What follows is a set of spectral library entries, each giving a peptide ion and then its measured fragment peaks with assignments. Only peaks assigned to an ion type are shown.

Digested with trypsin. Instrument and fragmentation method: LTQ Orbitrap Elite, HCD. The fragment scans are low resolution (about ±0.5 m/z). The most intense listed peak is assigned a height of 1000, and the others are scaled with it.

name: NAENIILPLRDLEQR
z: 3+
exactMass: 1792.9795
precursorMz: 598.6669
mass: [169.05,175.13,186.11,297.16,298.16,303.19,315.17,412.19,429.24,513.81,525.29,542.29,545.34,570.51,627.14,683.42,740.46,796.27,805.24,810.71,840.79]
RelativeIntensity: [33,35,196,19,40,111,123,26,56,151,28,51,60,330,1000,195,427,141,981,67,154]
ann: ["b2-NH3","y1","b2","b3-H2O","b3-NH3","y2","b3","b4-NH3","b4","y8++","b5-NH3","b5","y4","y9++","y10++","y11++","y12++","y13-H2O++","y13++","b14++","y14++"]
Chance of being right: 0.99

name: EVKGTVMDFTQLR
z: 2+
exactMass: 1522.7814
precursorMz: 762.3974
mass: [175.22,201.14,288.37,386.25,396.31,414.31,456.00,517.27,596.46,648.55,664.44,665.48,698.34,753.66,779.44,780.51,910.51,911.48,1009.54,1010.53,1110.58,1149.54,1167.63,1168.68,1295.80]
RelativeIntensity: [128,140,60,109,53,135,84,105,95,969,301,53,100,585,198,51,443,184,165,73,160,70,1000,264,176]
ann: ["y1","a2","y2","a4","b4-H2O","b4","y7++","y4","b6-H2O","y11++","y5","y5 iso1","y12++","precursor-H2O++","y6","y6 iso1","y7","y7 iso1","y8","y8 iso1","y9","y10-H2O","y10","y10 iso1","y11"]
Chance of being right: 0.99

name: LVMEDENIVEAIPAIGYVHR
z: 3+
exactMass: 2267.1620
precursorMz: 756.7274
mass: [175.04,185.13,213.18,456.88,522.38,574.38,631.41,632.39,744.45,745.62,814.35,815.43,816.40,831.39,832.38,912.55,913.52,926.47,927.49,944.52,963.13,1025.71,1026.51,1027.60,1028.79,1096.65,1225.73,1226.71]
RelativeIntensity: [86,387,173,539,108,67,231,58,120,66,59,92,53,107,64,1000,703,82,84,56,89,79,93,56,184,103,106,89]
ann: ["y1","a2","b2","y8++","b9++","y4","y5","y5 iso1","y6","y6 iso1","b7-NH3","y7","y7 iso1","b7","b7 iso1","y8","y8 iso1","b8-H2O","b8-NH3","b8","y17++","y9","b9-NH3","b9-NH3 iso1","y18++","y10","y11","y11 iso1"]
Chance of being right: 0.99

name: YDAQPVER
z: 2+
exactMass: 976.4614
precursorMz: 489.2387
mass: [175.13,251.04,261.13,279.12,304.19,332.14,350.14,478.24,483.28,500.34,501.30,610.44,611.34,628.39,629.34,699.43,700.39,797.50,814.46,815.45]
RelativeIntensity: [118,270,35,420,58,36,150,40,54,1000,223,32,54,119,39,413,131,34,231,81]
ann: ["y1","a2","b2-H2O","b2","y2","b3-H2O","b3","b4","y4-NH3","y4","y4 iso1","y5-H2O","y5-NH3","y5","y5 iso1","y6","y6 iso1","y7-NH3","y7","y7 iso1"]
Chance of being right: 0.99

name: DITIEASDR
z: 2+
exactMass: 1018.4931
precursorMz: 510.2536
mass: [157.13,175.11,201.16,229.12,312.21,330.16,377.18,425.26,430.29,448.19,449.29,501.06,559.21,577.28,578.26,690.32,691.45,712.39,791.44,792.41]
RelativeIntensity: [82,112,1000,290,297,205,94,70,48,348,47,199,109,930,225,368,123,45,819,271]
ann: ["y1-H2O","y1","a2","b2","b3-H2O","b3","y3","b4-H2O","y4-H2O","y4","y4 iso1","precursor-H2O++","y5-H2O","y5","y5 iso1","y6","y6 iso1","b7-H2O","y7","y7 iso1"]
Chance of being right: 0.99